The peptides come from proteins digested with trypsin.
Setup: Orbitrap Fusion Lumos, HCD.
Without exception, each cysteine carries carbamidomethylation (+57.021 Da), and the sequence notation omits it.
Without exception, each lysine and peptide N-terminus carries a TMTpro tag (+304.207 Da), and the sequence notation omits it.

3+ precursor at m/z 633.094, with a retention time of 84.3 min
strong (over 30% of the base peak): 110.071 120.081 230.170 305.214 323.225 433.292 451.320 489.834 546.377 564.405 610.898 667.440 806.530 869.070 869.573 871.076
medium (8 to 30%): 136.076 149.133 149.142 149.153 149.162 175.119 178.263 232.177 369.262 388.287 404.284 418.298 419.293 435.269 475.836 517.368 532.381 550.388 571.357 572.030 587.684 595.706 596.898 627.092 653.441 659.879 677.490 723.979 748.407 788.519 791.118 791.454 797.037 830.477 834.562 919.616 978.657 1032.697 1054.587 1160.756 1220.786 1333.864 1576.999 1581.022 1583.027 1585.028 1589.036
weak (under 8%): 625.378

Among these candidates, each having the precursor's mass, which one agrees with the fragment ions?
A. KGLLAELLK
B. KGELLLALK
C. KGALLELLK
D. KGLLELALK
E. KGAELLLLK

Chosen: C (KGALLELLK).

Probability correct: 99%
Fragment annotation:
  305.21 cleaved tag
  369.26 b1^2+
  433.29 b3^2+
  451.32 y1
  489.83 b4^2+
  546.38 b5^2+
  564.41 y2
  610.90 b6^2+
  627.09 parent-H2O^3+
  667.44 b7^2+
  677.49 y3
  723.98 b8^2+
  788.52 y4-H2O
  806.53 y4
  919.62 y5
  978.66 b4
  1032.70 y6
  1160.76 y8
  1220.79 b6
  1333.86 b7